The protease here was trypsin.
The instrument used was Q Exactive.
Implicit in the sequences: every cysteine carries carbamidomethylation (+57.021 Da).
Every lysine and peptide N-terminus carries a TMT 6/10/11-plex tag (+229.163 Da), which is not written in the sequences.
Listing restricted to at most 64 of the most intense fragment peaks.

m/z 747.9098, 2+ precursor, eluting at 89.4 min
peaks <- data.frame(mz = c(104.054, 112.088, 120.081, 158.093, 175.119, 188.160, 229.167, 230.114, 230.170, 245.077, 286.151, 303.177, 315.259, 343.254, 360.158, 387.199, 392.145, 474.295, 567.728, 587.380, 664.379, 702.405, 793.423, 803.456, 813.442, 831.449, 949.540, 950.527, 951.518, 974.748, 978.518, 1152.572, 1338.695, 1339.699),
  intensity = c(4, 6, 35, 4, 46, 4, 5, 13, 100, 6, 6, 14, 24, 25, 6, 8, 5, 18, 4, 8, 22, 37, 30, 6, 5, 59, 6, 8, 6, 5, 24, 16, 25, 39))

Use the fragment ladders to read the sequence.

The precursor is at m/z 747.9098, its charge is 2+, and its neutral mass is 1493.805 Da.

y series, reading in from the C-terminus, initial value water plus a proton (19.018):
y1 175.119: +156.101 = R
y2 303.177: +128.058 = Q
y ion 664.379: +361.202 = a gap, left open
y ion 793.423: +129.044 = E
y ion 1152.572: +359.149 = a gap, left open
The gap from the last y ion to the whole peptide (MH+) is 342.24, which corresponds to L/I with the terminal +229.16

The b series goes from the N-terminus, and its starting value is a proton (1.007):
b1 343.254: +342.247 = L/I with the terminal +229.16
b2 474.295: +131.041 = M
b3 587.380: +113.085 = L/I
b4 702.405: +115.025 = D
b5 831.449: +129.044 = E
b6 978.518: +147.069 = F

Across the two ladders, b 978.518 to the complement of y 303.177: 214.12 = a gap (could be L/I + T, in either order)

So far the sequence reads LMLDEF{214.12}QR, with masses in place of the unread parts. Read L as L or I.

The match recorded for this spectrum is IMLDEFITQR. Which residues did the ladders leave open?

- IT: calculated 214.132, observed 214.12
The whole peptide comes to 1493.811 Da, against 1493.805 measured.

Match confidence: 0.99
Matched peaks: 104.054 = immonium M; 112.088 = immonium R-NH3; 120.081 = immonium F; 158.093 = y1-NH3; 175.119 = y1; 230.114 = int TQ; 230.170 = whole tag; 245.077 = int DE; 286.151 = y2-NH3; 303.177 = y2; 315.259 = a1; 343.254 = b1; 360.158 = int MLD; 387.199 = y3-NH3; 392.145 = int DEF; 474.295 = b2; 587.380 = b3; 664.379 = y5; 702.405 = b4; 793.423 = y6; 803.456 = a5; 813.442 = b5-H2O; 831.449 = b5; 950.527 = a6; 978.518 = b6; 1152.572 = y9